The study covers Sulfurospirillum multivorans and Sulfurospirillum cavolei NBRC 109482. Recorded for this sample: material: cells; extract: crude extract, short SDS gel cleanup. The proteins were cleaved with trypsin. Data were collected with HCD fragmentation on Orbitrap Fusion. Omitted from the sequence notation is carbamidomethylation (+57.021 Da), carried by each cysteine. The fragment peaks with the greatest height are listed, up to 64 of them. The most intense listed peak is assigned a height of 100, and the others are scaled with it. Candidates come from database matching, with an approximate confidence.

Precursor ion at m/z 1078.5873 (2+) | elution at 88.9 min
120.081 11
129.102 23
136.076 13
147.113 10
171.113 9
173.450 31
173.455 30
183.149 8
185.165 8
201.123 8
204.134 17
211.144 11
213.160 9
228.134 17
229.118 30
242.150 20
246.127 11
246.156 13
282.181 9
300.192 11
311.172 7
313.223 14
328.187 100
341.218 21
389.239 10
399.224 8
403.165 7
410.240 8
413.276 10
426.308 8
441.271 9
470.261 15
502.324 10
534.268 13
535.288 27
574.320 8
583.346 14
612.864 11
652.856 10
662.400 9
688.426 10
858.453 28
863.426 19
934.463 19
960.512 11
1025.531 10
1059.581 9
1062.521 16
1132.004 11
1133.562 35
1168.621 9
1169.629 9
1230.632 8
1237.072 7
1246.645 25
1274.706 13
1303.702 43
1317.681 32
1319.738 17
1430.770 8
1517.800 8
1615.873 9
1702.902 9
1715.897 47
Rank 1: IDVIPTSLALAQASLESGWGK (secure)
Mods: none
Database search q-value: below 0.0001
Source protein: FlgJ/Bax-like protein (SMUL_0127, A0AA86DY86)
Protein positions: 108-128
Organism: Sulfurospirillum multivorans
Marked peaks:
120.081 11 ?
129.102 23 y1-H2O+
136.076 13 ?
147.113 10 y1+
171.113 9 ?
173.450 31 ?
173.455 30 ?
183.149 8 int. IP-CO
185.165 8 int. VI-CO
201.123 8 a2+
204.134 17 y2+
211.144 11 int. IP
213.160 9 int. VI
228.134 17 ?
229.118 30 b2+
242.150 20 ?
246.127 11 ?
246.156 13 ?
282.181 9 ?
300.192 11 a3+
311.172 7 ?
313.223 14 ?
328.187 100 b3+
341.218 21 ?
389.239 10 ?
399.224 8 int. IPTS
403.165 7 ?
410.240 8 ?
413.276 10 a4+
426.308 8 ?
441.271 9 b4+
470.261 15 int. PTSLA
502.324 10 ?
534.268 13 y5+
535.288 27 ?
574.320 8 ?
583.346 14 int. PTSLAL
612.864 11 ?
652.856 10 ?
662.400 9 ?
688.426 10 ?
858.453 28 y17++
863.426 19 y8+
934.463 19 y9+
960.512 11 ?
1025.531 10 ?
1059.581 9 ?
1062.521 16 y10+
1132.004 11 ?
1133.562 35 y11+
1168.621 9 ?
1169.629 9 ?
1230.632 8 ?
1237.072 7 ?
1246.645 25 y12+
1274.706 13 ?
1303.702 43 ?
1317.681 32 y13+
1319.738 17 ?
1430.770 8 y14+
1517.800 8 y15+
1615.873 9 ?
1702.902 9 ?
1715.897 47 y17+
Probable second peptide in the scan: IGAVLSGGNIDVQMLSVIIEK/2 at m/z 1078.60, with b2+ 171.113, b3+ 242.150, b4+ 341.218, y3+ 389.239, y4+ 502.324, y6+ 688.426, y11+ 1274.706, y15+ 1615.873, y16+ 1702.902